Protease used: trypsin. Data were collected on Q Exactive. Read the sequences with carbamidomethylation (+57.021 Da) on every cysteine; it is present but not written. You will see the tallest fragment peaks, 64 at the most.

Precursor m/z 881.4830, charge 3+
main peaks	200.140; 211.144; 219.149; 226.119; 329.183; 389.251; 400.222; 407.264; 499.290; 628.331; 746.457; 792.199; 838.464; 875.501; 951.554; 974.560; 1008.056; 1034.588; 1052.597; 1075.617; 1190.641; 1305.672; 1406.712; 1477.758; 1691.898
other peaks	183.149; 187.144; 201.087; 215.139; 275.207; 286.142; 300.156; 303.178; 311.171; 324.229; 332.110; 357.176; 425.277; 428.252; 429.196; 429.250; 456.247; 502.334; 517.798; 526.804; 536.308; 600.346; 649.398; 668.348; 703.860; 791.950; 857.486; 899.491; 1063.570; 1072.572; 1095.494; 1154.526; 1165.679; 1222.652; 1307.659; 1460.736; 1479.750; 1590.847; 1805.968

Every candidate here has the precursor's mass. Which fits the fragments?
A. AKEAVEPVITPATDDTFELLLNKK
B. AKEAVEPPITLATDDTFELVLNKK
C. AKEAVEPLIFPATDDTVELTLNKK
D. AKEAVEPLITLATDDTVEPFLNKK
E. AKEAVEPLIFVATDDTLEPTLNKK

Result: D, AKEAVEPLITLATDDTVEPFLNKK.

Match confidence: 99%
Labelled peaks:
int PL-CO 183.149
int IT-CO 187.144
b2+ 200.140
int EA 201.087
int PL 211.144
int IT 215.139
y2+ 275.207
int EAV 300.156
b3-H2O+ 311.171
int PLI 324.229
b3+ 329.183
int TDD 332.110
y3+ 389.251
b4+ 400.222
int PLIT 425.277
int KEAV 428.252
int EAVE 429.196
y7-H2O++ 429.250
b5+ 499.290
y4+ 502.334
b10-H2O++ 517.798
b10++ 526.804
b6+ 628.331
y5+ 649.398
y12++ 703.860
y6+ 746.457
b8+ 838.464
y7-H2O+ 857.486
y7+ 875.501
b9+ 951.554
y8+ 974.560
y18++ 1008.056
b10-H2O+ 1034.588
b10+ 1052.597
y19-H2O++ 1063.570
y19++ 1072.572
y9+ 1075.617
b11+ 1165.679
y10+ 1190.641
y11+ 1305.672
y12+ 1406.712
y13-NH3+ 1460.736
y13+ 1477.758
y14+ 1590.847
y15+ 1691.898